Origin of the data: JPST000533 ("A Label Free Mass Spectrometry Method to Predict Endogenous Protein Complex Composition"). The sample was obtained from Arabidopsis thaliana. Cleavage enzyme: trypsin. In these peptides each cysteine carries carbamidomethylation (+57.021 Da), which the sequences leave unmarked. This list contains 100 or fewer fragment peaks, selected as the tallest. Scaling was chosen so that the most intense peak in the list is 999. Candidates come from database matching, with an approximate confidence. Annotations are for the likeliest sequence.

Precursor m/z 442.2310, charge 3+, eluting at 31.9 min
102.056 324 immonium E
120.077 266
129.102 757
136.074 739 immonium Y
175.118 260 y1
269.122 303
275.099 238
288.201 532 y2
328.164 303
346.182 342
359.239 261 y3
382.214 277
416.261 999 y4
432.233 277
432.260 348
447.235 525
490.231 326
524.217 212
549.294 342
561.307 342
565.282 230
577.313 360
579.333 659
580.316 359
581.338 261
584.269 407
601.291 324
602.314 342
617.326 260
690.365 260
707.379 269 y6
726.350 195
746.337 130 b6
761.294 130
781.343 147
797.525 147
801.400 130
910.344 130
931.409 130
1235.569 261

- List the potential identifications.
  #1 KMTQEQYGALR (firm, 99%)